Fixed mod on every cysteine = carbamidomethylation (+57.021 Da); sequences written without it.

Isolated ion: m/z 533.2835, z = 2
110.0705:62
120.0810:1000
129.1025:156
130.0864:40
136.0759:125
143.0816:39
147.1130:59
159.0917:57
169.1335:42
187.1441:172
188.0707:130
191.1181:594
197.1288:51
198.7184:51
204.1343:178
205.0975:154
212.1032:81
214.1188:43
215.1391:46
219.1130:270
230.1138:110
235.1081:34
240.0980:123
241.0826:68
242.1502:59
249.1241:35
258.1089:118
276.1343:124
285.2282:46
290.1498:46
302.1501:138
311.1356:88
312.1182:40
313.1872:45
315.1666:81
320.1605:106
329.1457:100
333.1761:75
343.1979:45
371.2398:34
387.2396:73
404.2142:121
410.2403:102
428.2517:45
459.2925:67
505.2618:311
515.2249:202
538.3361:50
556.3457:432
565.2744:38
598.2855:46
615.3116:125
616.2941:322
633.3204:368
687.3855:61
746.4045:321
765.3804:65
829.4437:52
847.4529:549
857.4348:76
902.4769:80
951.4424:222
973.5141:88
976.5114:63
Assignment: AFTIQTAEGK 0.99
Mods: none; Molecular formula: C47H76N12O16; Calculated monoisotopic mass: 1064.5502 Da; Precursor mass error: +2.1 ppm; Intensity explained: 66%; Precursor neutral mass: 1064.552 Da
Annotated peaks: imm F (120.0810) | y1-H2O (129.1025) | y1-NH3 (130.0864) | y1 (147.1130) | int TI-CO (187.1441) | a2 (191.1181) | int TI-H2O (197.1288) | y2 (204.1343) | int QT-H2O (212.1032) | int TI (215.1391) | b2 (219.1130) | int QT (230.1138) | int AEG-H2O (240.0980) | int IQ (242.1502) | int FT (249.1241) | int AEG (258.1089) | b3-H2O (302.1501) | y3-H2O (315.1666) | b3 (320.1605) | y3 (333.1761) | int TIQ (343.1979) | y4 (404.2142) | y5 (505.2618) | y6-H2O (615.3116) | y6-NH3 (616.2941) | y6 (633.3204) | y7 (746.4045) | y8-H2O (829.4437) | y8 (847.4529) | y9-H2O (976.5114)
Apparently also in the isolation window: FAAAVYASQMPPSKK (3+, m/z 532.61): b3 (290.1498) | y4 (459.2925) | y5 (556.3457) | y6 (687.3855) | y8 (902.4769) | y9 (973.5141)

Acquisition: Sample conditions: organism: Treponema phagedenis; material: cell pellet. The enzyme used for digestion was trypsin. The instrument used was Q Exactive.